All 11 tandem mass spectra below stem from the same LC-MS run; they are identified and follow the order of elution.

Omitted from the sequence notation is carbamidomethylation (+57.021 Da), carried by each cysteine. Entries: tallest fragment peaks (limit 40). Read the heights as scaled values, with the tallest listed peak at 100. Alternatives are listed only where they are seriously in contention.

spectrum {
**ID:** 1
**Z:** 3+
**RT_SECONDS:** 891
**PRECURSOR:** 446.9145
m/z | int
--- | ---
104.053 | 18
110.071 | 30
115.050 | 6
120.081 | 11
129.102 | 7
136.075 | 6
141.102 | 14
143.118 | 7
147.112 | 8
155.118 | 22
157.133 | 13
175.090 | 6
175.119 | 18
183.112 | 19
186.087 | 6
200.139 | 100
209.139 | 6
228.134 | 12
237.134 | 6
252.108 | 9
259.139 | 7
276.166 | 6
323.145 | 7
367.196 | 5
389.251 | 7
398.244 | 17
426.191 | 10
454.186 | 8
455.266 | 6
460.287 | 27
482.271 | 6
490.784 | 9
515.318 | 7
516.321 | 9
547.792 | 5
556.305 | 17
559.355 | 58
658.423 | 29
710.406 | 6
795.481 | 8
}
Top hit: NIMANHVVAITR
ID confidence: very strong, 99%
Source protein: Methyl-coenzyme M reductase II subunit beta (mrtB, P21111)
Fragment ions: immonium M at 104.05; immonium H at 110.07; y1 at 175.12; internal-AN at 186.09; a2 at 200.14; internal-HV-28 at 209.14; b2 at 228.13; internal-HV at 237.13; internal-NH at 252.11; y2-17 at 259.14; y2 at 276.17; internal-ANH at 323.15; y3 at 389.25; y7(2+) at 398.24; internal-MANH at 454.19; y8(2+) at 455.27; y4 at 460.29; y9-17(2+) at 482.27; y9(2+) at 490.78; y10-17(2+) at 547.79; y10(2+) at 556.31; y5 at 559.36; y6 at 658.42; y7 at 795.48

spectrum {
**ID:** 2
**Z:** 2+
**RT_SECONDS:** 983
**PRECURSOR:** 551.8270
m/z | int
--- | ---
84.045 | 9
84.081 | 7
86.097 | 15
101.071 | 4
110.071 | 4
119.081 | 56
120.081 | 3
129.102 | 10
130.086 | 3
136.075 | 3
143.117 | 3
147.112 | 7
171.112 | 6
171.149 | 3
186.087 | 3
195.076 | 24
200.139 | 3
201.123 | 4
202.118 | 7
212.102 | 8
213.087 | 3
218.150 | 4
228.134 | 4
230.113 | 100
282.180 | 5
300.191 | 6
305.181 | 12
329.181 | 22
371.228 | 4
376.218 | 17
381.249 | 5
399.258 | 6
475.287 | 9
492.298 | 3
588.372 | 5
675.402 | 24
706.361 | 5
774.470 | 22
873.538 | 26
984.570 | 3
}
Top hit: TQVVSLVASAK
ID confidence: very strong, 99%
Source protein: Cysteine--tRNA ligase (cysS, B5Y8V4)
Fragment ions: immonium Q-17 at 84.05; immonium K-17 at 84.08; immonium L/I at 86.10; immonium Q at 101.07; y1-18 at 129.10; y1-17 at 130.09; internal-VA-28 at 143.12; y1 at 147.11; internal-VA at 171.11; y2-18 at 200.14; y2-17 at 201.12; a2 at 202.12; b2-18 at 212.10; b2-17 at 213.09; y2 at 218.15; internal-QV at 228.13; b2 at 230.11; internal-VSL-18 at 282.18; internal-VSL at 300.19; y3 at 305.18; b3 at 329.18; internal-SLVA at 371.23; y4 at 376.22; internal-VVSL at 399.26; y5 at 475.29; y10-18(2+) at 492.30; y6 at 588.37; y7 at 675.40; y8 at 774.47; y9 at 873.54; y10-17 at 984.57

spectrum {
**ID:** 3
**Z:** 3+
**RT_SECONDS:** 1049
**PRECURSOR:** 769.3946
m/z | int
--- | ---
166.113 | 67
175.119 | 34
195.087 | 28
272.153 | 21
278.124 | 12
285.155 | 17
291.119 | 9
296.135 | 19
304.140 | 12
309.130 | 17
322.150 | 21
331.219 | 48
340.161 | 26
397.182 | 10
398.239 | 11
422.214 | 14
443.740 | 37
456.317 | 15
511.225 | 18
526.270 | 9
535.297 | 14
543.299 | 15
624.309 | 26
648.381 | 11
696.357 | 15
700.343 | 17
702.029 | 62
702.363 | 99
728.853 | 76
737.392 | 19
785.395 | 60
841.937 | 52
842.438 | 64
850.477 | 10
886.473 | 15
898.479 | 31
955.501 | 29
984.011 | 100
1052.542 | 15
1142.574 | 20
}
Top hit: TTHGNLLIGPTAEDLTEPDRR
ID confidence: very strong, 99%
Source protein: Glycerol-3-phosphate dehydrogenase (COPRO5265_0270, B5Y791)
Fragment ions: y2(2+) at 166.11; y1 at 175.12; internal-HG at 195.09; y4(2+) at 272.15; internal-THG-18 at 278.12; internal-GNL at 285.16; internal-THG at 296.14; internal-HGN at 309.13; b3-18 at 322.15; y2 at 331.22; b3 at 340.16; b4 at 397.18; internal-GNLL at 398.24; internal-HGNL at 422.21; y7(2+) at 443.74; b5 at 511.23; y4-17 at 526.27; y4 at 543.30; b6 at 624.31; y12(2+) at 700.34; y19(3+) at 702.03; y19(3+) iso1 at 702.36; y13(2+) at 728.85; b7 at 737.39; y14(2+) at 785.40; y15(2+) at 841.94; y15(2+) iso1 at 842.44; b8 at 850.48; y7 at 886.47; y16(2+) at 898.48; y17(2+) at 955.50; y18(2+) at 984.01; y19(2+) at 1052.54

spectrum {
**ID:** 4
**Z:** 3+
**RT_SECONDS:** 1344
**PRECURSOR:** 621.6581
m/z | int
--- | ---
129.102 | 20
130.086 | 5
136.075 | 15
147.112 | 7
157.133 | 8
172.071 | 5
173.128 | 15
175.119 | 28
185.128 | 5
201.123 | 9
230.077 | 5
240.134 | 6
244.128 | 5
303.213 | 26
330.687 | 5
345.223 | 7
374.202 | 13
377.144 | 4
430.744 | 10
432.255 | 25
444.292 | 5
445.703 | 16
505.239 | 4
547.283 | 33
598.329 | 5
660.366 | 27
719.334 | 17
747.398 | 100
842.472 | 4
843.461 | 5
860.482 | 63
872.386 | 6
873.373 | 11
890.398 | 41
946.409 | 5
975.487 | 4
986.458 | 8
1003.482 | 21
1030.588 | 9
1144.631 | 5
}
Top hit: KDNFDVNGLLSLDEKR
ID confidence: very strong, 99%
Source protein: Serine--tRNA ligase (serS, A3DI04)
Fragment ions: internal-NG at 172.07; internal-LS-28 at 173.13; y1 at 175.12; internal-LS at 201.12; internal-DN at 230.08; b2 at 244.13; y2 at 303.21; y5(2+) at 330.69; y6(2+) at 374.20; internal-DNF at 377.14; y7(2+) at 430.74; y3 at 432.26; b8(2+) at 445.70; b4 at 505.24; y4 at 547.28; y5 at 660.37; b6 at 719.33; y6 at 747.40; y7-18 at 842.47; y7-17 at 843.46; y7 at 860.48; b8-18 at 872.39; b8-17 at 873.37; b8 at 890.40; a9 at 975.49; b9-17 at 986.46; b9 at 1003.48; y9 at 1030.59; y10 at 1144.63

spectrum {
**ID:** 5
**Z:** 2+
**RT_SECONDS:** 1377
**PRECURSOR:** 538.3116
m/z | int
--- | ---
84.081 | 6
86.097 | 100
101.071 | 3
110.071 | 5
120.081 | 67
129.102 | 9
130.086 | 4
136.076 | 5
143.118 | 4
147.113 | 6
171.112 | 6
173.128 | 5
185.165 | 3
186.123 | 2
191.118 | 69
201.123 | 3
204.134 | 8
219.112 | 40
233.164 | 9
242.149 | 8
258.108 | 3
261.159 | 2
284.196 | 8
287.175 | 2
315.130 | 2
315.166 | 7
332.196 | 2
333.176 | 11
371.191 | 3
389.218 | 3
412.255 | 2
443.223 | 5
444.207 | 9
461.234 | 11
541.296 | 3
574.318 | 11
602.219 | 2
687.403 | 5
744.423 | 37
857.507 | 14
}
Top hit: AFIGLIQEGK
ID confidence: very strong, 99%
Source protein: Glutamate synthase (NADPH), homotetrameric (gltA, B5Y9V0)
Fragment ions: immonium K-17 at 84.08; immonium L/I at 86.10; immonium Q at 101.07; immonium F at 120.08; y1-18 at 129.10; y1-17 at 130.09; internal-IG-28 at 143.12; y1 at 147.11; internal-IG at 171.11; y2-18 at 186.12; a2 at 191.12; y2 at 204.13; b2 at 219.11; internal-FI-28 at 233.16; internal-IQ at 242.15; internal-QE at 258.11; internal-FI at 261.16; internal-IGL at 284.20; internal-QEG at 315.13; y3-18 at 315.17; b3 at 332.20; y3 at 333.18; internal-IQE at 371.19; b4 at 389.22; internal-GLIQ at 412.26; y4-18 at 443.22; y4-17 at 444.21; y4 at 461.23; y5 at 574.32; y6 at 687.40; y7 at 744.42; y8 at 857.51

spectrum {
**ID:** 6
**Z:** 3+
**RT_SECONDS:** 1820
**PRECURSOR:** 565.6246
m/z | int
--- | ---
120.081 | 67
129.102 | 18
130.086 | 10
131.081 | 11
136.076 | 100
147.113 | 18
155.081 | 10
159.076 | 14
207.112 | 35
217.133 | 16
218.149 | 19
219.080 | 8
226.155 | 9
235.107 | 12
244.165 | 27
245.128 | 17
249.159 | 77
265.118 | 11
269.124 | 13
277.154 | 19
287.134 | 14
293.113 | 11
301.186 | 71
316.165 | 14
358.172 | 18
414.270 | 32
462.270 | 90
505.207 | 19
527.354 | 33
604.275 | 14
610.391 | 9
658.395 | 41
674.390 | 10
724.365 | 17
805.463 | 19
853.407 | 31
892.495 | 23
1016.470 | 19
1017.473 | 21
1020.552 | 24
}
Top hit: ASQAM(ox)VAGASFMLLGPK
ID confidence: very strong, 99%
Source protein: CobW/HypB/UreG nucleotide-binding domain-containing protein (COPRO5265_1089, B5Y9F3)
Fragment ions: immonium F at 120.08; y1-18 at 129.10; y1-17 at 130.09; a2 at 131.08; y1 at 147.11; internal-GP at 155.08; b2 at 159.08; internal-SF-28 at 207.11; internal-AM(ox) at 219.08; y2-18 at 226.16; internal-SF at 235.11; y2 at 244.17; b3-18 at 269.12; b3 at 287.13; y3 at 301.19; b4 at 358.17; y4 at 414.27; b5 at 505.21; y5 at 527.35; b6 at 604.28; y6 at 658.40; y7 at 805.46; y8 at 892.50; y10 at 1020.55

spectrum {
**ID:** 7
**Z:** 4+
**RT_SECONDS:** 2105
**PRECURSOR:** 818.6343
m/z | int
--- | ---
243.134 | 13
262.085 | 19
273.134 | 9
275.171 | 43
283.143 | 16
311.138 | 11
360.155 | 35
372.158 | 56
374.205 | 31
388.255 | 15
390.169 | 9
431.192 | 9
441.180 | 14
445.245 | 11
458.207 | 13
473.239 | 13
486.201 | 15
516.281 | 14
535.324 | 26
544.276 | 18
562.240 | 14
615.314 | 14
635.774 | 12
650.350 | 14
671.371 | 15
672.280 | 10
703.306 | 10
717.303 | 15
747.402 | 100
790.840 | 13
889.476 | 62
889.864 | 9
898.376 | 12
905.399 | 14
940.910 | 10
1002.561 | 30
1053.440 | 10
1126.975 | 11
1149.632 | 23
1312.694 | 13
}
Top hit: EIM(ox)NWGSYM(ox)HSHGLHFYFLAAPDFIAGK
ID confidence: strong, 90%
Source protein: F420-non-reducing hydrogenase subunit A (mvhA, Q50783)
Fragment ions: b2 at 243.13; internal-M(ox)N at 262.09; y3 at 275.17; internal-FY-28 at 283.14; internal-FY at 311.14; internal-PDF at 360.16; b3-18 at 372.16; y7(2+) at 374.21; y4 at 388.26; b3 at 390.17; internal-APDF at 431.19; y9(2+) at 445.25; internal-FYF at 458.21; internal-PDFI at 473.24; b4-18 at 486.20; y5 at 535.32; internal-PDFIA at 544.28; y6 at 650.35; b5-18 at 672.28; y7 at 747.40; y9 at 889.48; b15-17(2+) at 898.38; y10 at 1002.56; b17-17(2+) at 1053.44; b18-17(2+) at 1126.98; y11 at 1149.63; y12 at 1312.69

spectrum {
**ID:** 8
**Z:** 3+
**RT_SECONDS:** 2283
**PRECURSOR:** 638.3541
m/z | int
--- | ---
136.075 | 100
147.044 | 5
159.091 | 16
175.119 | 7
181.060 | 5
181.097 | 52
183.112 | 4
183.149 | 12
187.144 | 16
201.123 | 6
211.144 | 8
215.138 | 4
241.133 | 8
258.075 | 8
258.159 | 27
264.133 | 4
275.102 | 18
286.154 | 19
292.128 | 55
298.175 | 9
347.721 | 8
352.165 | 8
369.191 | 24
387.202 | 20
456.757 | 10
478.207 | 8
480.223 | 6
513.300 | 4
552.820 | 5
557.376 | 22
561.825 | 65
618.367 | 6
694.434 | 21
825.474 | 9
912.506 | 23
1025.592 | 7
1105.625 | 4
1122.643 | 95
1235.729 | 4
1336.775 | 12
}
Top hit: YQWVTIPLSMHGVIIR
ID confidence: very strong, 99%
Source protein: M18 family aminopeptidase (Cthe_0726, A3DDD2)
Fragment ions: immonium Y at 136.08; immonium W at 159.09; y1 at 175.12; internal-VT-18 at 183.11; internal-IP-28 at 183.15; internal-TI-28 at 187.14; internal-VT at 201.12; internal-IP at 211.14; internal-TI at 215.14; internal-WV-28 at 258.16; a2 at 264.13; b2-17 at 275.10; internal-WV at 286.15; b2 at 292.13; internal-PLS at 298.18; y6(2+) at 347.72; internal-WVT-18 at 369.19; internal-WVT at 387.20; y8(2+) at 456.76; b3 at 478.21; y9(2+) at 513.30; y10-18(2+) at 552.82; y5 at 557.38; y10(2+) at 561.83; y11(2+) at 618.37; y6 at 694.43; y7 at 825.47; y8 at 912.51; y9 at 1025.59; y10-17 at 1105.63; y10 at 1122.64; y11 at 1235.73; y12 at 1336.78

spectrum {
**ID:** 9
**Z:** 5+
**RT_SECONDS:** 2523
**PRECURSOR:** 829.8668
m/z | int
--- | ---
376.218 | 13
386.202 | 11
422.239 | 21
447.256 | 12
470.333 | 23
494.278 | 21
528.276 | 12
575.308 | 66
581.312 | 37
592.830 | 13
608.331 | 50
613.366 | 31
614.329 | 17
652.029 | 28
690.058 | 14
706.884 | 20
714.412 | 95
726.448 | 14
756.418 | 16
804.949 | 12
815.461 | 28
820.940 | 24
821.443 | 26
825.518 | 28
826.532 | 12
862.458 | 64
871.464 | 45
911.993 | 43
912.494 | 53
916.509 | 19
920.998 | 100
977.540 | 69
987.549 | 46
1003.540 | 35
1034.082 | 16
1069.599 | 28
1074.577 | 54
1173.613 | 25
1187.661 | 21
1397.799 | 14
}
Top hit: RPVPKPGSEHVIDVETVIIAIGQTPNPLIASTTPGLATQK
ID confidence: strong, 90%
Source protein: Glutamate synthase (NADPH), homotetrameric (Cthe_0372, A3DCD1)
Fragment ions: y3 at 376.22; internal-PNPL at 422.24; y4 at 447.26; b16(3+) at 581.31; b11(2+) at 592.83; b17(3+) at 614.33; b18(3+) at 652.03; b13(2+) at 706.88; y7 at 714.41; b14(2+) at 756.42; y16(2+) at 804.95; y8 at 815.46; b15(2+) at 820.94; b15(2+) iso1 at 821.44; b16-18(2+) at 862.46; b16(2+) at 871.46; b17-18(2+) at 911.99; b17-18(2+) iso1 at 912.49; y9 at 916.51; b17(2+) at 921.00; b18(2+) at 977.54; y10 at 1003.54; b19(2+) at 1034.08; b20(2+) at 1069.60; y11 at 1074.58; y12 at 1187.66; y14 at 1397.80

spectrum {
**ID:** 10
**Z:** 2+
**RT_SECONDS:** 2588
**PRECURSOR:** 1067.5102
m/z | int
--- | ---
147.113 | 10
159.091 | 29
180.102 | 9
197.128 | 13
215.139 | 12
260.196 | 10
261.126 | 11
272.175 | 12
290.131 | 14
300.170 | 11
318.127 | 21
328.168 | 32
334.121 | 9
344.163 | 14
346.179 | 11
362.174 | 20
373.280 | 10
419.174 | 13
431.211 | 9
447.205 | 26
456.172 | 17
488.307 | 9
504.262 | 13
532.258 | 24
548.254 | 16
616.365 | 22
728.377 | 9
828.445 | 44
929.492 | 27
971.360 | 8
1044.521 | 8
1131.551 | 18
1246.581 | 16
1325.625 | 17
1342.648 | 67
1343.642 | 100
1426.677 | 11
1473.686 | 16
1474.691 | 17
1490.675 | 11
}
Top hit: LTM(ox)WIMPNSDTPDQDLLK
ID confidence: strong, 90%
Next best: LTMWIM(ox)PNSDTPDQDLLK - very weak, 5%
Source protein: Extracellular solute-binding protein family 1 (Cthe_1020, A3DE73)
Fragment ions under the best match: y1 at 147.11; immonium W at 159.09; b2-18 at 197.13; b2 at 215.14; y2 at 260.20; internal-WI-28 at 272.18; internal-WI at 300.17; internal-M(ox)W at 334.12; b3-18 at 344.16; b3 at 362.17; y3 at 373.28; internal-WIM at 431.21; internal-M(ox)WI at 447.21; internal-PDQD at 456.17; y4 at 488.31; b4 at 548.25; y5 at 616.37; b6-64 at 728.38; y7 at 828.45; y8 at 929.49; y9 at 1044.52; y10 at 1131.55; y12-17 at 1325.63; y12 at 1342.65; y12 iso1 at 1343.64; y13 at 1473.69; y13 iso1 at 1474.69

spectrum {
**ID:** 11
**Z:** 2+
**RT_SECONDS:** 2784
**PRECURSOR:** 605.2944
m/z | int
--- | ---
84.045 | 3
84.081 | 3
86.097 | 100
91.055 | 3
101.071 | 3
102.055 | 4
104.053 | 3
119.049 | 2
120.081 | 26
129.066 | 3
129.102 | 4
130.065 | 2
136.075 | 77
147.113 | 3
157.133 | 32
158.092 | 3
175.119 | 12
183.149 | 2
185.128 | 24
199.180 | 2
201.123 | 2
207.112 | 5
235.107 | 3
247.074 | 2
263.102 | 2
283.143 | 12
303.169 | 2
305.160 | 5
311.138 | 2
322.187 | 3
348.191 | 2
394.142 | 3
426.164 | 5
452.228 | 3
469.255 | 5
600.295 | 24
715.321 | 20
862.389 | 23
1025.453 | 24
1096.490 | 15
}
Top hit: IAYFDMFFR
ID confidence: very strong, 99%
Fragment ions: immonium L/I at 86.10; immonium M at 104.05; immonium F at 120.08; immonium Y at 136.08; a2 at 157.13; y1-17 at 158.09; y1 at 175.12; b2 at 185.13; internal-AY-28 at 207.11; internal-AY at 235.11; internal-DM at 247.07; internal-FD at 263.10; internal-YF-28 at 283.14; y2-17 at 305.16; internal-YF at 311.14; y2 at 322.19; b3 at 348.19; internal-FDM at 394.14; internal-YFD at 426.16; y3-17 at 452.23; y3 at 469.26; y4 at 600.30; y5 at 715.32; y6 at 862.39; y7 at 1025.45; y8 at 1096.49

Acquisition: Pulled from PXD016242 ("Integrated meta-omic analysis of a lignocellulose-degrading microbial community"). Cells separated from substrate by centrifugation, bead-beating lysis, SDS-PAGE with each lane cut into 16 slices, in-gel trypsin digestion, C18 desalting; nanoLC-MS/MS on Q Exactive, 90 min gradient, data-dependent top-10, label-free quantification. Recorded for this sample: organism: SEM1b microbial consortium (Ruminiclostridium thermocellum, Coprothermobacter proteolyticus, Methanothermobacter thermautotrophicus and others); material: cells from culture; medium: spruce cellulose medium; time: 18 h. The proteins had been digested by trypsin. The spectra come from Q Exactive, and fragmentation was by HCD.